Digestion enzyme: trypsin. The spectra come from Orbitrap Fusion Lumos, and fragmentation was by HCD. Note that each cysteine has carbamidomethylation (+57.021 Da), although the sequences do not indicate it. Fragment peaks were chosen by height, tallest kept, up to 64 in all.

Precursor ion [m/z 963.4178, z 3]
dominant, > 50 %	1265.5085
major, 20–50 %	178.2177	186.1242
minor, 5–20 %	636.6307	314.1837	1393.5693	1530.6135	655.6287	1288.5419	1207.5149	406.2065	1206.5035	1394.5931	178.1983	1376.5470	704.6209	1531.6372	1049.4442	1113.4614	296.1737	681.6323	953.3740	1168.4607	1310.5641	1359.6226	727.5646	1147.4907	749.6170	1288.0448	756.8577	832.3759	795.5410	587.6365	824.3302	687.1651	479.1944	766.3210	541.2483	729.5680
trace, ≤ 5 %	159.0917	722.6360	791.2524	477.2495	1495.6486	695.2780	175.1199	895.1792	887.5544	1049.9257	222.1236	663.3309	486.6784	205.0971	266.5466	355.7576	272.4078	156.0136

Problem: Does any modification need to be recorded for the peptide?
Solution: No.

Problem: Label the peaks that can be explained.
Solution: [(1265.5085, "y11"), (186.1242, "b2"), (314.1837, "b3"), (1393.5693, "y12"), (1530.6135, "y13"), (1288.5419, "y20(2+) 13C"), (406.2065, "y4"), (1206.5035, "y19(2+)"), (1376.5470, "y12-NH3"), (1113.4614, "y18(2+)"), (296.1737, "b3-H2O"), (953.3740, "y8"), (1168.4607, "y10"), (1288.0448, "y20(2+)"), (824.3302, "y7"), (479.1944, "int. YWE"), (159.0917, "imm W"), (477.2495, "b4"), (695.2780, "y6"), (175.1199, "y1"), (663.3309, "b5")]

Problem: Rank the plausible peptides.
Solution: GKQYWEYQFQHQPSQEECEGSSR
Chance of being right: 99%

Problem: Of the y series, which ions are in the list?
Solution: y1, y4, y6, y7, y8, y10, y11, y12, y13, y18, y19 and y20.

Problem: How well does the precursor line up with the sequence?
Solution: The calculated m/z comes out at 963.4158, for an error of +2.1 ppm.

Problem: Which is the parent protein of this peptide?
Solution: Vitronectin (EGK_08321, G7NGJ1), residues 286 to 308; it is shared, with other genes numbering 1.

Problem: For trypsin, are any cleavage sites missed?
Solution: The peptide has 1, after K2.